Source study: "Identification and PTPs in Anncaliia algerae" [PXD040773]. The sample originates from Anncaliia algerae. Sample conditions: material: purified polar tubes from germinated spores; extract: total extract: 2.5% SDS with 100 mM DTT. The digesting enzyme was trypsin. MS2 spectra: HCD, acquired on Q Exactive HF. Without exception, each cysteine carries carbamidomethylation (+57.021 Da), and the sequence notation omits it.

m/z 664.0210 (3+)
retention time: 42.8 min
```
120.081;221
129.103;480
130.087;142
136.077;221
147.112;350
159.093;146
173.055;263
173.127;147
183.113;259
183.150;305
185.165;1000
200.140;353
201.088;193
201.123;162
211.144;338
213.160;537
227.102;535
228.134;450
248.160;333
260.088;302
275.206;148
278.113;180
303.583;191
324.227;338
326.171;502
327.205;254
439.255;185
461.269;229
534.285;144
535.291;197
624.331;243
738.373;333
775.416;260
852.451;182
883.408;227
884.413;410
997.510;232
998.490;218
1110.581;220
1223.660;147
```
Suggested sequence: DGSPILLGVAESLNYNVTK (0.90)
Modified residues: none; Formula: C88H144N22O30; Share of listed intensity explained: 32%; Protein match: Polar tube protein 2 (H312_03393, A0A059EWU7); Position in protein: 188-206; Organism: Anncaliia algerae; Observed mass: 1989.041 Da; Stretches of unproven order: D1-G2, P4-L13, N16-V17
Peak annotations:
| m/z | ion |
|---|---|
| 129.103 | y1-H2O |
| 228.134 | internal-GVA |
| 147.112 | y1 |
| 324.227 | internal-PIL |
| 248.160 | y2 |
| 738.373 | y6 |
| 260.088 | b3 |
| 173.055 | b2 |
| 624.331 | y5 |
| 461.269 | y4 |
| 136.077 | imm(Y) |
| 130.087 | y1-NH3 |